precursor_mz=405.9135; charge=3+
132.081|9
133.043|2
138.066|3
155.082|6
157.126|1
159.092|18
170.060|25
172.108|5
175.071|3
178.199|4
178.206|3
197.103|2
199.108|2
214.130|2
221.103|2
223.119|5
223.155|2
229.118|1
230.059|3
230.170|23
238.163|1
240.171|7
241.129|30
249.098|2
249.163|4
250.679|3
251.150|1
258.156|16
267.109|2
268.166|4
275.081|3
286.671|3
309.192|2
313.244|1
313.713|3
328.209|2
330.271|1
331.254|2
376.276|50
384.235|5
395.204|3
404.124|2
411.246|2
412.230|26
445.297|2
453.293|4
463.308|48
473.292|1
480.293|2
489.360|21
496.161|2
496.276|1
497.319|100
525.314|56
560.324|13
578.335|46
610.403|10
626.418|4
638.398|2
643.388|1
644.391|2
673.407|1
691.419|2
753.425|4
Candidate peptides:
  TRPGLIDSK[TMT6plex] | 99%
PTMs: a TMT 6/10/11-plex tag on K9
Chemical formula: C50[13C]4H95N14[15N]O16
Intensity explained: 73%
Backbone bonds with an ion: 6 of 8
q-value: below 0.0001
Protein: Lon protease homolog 2, peroxisomal (Lonp2, Q9DBN5)
Protein positions: 843-851
Precursor neutral mass: 1214.719 Da
Peak assignments: 155.082 internal PG | 223.155 y2-18^2+ | 229.118 internal ID | 230.170 intact tag | 241.129 b2-17 | 258.156 b2 | 268.166 internal PGL | 376.276 y1 | 384.235 a4 | 395.204 b4-17 | 412.230 b4 | 445.297 y2-18 | 463.308 y2 | 496.276 internal PGLID | 497.319 a5 | 525.314 b5 | 560.324 y3-18 | 578.335 y3 | 610.403 a6 | 638.398 b6 | 673.407 y4-18 | 691.419 y4 | 753.425 b7

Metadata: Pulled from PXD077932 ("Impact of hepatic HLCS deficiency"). organism=Mus musculus. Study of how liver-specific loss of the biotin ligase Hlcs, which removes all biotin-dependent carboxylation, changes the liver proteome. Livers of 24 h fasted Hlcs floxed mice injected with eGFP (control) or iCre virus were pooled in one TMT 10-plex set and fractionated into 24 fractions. Digestion was done with trypsin. MS/MS on Orbitrap Fusion Lumos, fragmentation by HCD.